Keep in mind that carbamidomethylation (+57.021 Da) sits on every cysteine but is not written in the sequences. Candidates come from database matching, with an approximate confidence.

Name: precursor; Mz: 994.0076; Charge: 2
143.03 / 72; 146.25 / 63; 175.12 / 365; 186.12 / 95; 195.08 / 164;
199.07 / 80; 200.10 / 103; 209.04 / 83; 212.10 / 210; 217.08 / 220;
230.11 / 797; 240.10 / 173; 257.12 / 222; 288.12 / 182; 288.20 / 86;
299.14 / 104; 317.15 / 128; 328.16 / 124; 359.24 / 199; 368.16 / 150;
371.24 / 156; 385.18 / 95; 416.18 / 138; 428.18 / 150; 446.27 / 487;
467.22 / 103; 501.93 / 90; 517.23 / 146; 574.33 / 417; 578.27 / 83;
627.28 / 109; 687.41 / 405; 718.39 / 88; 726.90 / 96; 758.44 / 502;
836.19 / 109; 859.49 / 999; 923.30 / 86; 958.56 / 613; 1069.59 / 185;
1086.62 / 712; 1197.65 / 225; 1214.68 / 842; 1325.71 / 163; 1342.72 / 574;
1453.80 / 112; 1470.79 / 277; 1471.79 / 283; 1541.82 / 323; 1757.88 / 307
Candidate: TQSEAQQQQVTALQSALR
Est. probability: 99%
Precursor error: -6.2 ppm | Matched intensity: 88% | Bond coverage: 16 of 17 | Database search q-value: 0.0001 | Measured neutral mass: 1986.001 Da | Residues whose order the peaks leave open: T1-Q2
Fragment annotation:
y1	175.12
internal SE-H2O	199.07
internal AQ	200.10
b2-H2O	212.10
internal SE	217.08
b2	230.11
internal QQ	257.12
internal SEA	288.12
y2	288.20
b3-H2O	299.14
b3	317.15
internal AQQ	328.16
y3	359.24
internal QQQ	385.18
internal QSEA	416.18
b4-H2O	428.18
y4	446.27
b5	517.23
y5	574.33
b6-H2O	627.28
y6	687.41
y13-H2O²⁺	726.90
y7	758.44
y8	859.49
y9	958.56
y10-NH3	1069.59
y10	1086.62
y11-NH3	1197.65
y11	1214.68
y12-NH3	1325.71
y12	1342.72
y13-NH3	1453.80
y13	1470.79
y13 iso1	1471.79
y14	1541.82
y16	1757.88

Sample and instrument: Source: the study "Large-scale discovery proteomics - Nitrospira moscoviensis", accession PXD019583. Origin (species): Nitrospira moscoviensis. Sample details: run type: fraction series; strain: M-1; genome: NZ_CP011801.1; material: cells; medium: NOB mineral salts medium with nitrite; setting: membrane bioreactor, steady state; extract: soluble protein fraction, high pH reversed-phase fractionated; fraction: high pH fraction 4. Proteolysis: trypsin. Instrument of acquisition: Q Exactive.